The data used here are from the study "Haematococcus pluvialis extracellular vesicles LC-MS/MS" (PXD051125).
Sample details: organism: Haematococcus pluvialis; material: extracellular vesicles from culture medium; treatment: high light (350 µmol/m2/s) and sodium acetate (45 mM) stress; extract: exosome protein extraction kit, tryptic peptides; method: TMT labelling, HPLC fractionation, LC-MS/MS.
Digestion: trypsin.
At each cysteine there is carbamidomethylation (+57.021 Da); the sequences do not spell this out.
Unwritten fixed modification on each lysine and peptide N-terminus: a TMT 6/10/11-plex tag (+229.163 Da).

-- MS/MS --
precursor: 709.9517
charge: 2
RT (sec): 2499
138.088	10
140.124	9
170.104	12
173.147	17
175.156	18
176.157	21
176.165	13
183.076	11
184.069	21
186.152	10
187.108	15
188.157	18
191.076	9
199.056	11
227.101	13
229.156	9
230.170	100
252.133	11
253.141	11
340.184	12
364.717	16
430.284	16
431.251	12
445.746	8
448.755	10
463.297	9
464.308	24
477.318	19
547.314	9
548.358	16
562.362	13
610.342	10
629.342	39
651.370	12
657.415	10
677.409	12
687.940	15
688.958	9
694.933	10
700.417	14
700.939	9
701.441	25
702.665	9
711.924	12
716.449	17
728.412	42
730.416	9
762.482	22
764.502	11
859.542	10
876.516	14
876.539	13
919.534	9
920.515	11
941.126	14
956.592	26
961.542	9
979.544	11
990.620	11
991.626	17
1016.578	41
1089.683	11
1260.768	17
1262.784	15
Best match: TVLNSLVSK 90%
Monoisotopic mass: 1417.8910 Da
Explained intensity: 24%
Backbone bonds with an ion: 5 of 8
Order taken from the database: T1-V2, S5-L6, S8-K9
Peak labels: 463.297: y2, 562.362: y3, 762.482: y5, 876.539: y6, 430.284: b2, 657.415: b4, 956.592: b7, 700.939: precursor-H2O^2, 701.441: precursor-NH3^2, 230.170: cleaved tag